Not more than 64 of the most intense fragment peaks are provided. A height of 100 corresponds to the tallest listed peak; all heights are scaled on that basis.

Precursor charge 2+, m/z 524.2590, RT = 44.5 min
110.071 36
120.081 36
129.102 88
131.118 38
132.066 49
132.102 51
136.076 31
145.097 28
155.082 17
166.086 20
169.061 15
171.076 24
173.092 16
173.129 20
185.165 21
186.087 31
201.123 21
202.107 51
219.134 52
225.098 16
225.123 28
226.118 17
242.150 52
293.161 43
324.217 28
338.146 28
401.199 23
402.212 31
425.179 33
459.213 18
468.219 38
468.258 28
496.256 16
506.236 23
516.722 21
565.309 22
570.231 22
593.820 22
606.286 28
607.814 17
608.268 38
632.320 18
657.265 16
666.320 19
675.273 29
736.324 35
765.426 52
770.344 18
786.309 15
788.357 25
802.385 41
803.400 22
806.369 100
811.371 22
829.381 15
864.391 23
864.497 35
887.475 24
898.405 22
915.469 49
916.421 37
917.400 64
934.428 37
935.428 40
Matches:
  IQAEHSYSL (0.99)
PTMs: none; Theoretical neutral mass: 1046.5033 Da; Mass error: +0.2 ppm; Cleavages seen: 6 of 8
Marked peaks:
y7	806.369
y8-17	917.400
b2	242.150
y2	219.134
y1	132.102
y8 isotope	935.428
y8	934.428
b8	916.421
H immonium	110.071
AEHS internal	425.179
Y immonium	136.076
b2-17	225.123
AEH internal	338.146
y5	606.286
y7-18	788.357
b8-18	898.405
b7-18	811.371
y2-18	201.123
b6	666.320
b7	829.381

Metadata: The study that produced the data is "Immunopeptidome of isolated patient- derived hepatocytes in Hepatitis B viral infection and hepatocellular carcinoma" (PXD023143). Source organism: Homo sapiens. Conditions of this sample: extract: HLA-I bound peptides (immunoprecipitation). These are peptides measured without any protease digest. The mass spectrometer used was Orbitrap Fusion Lumos, with HCD as the fragmentation method.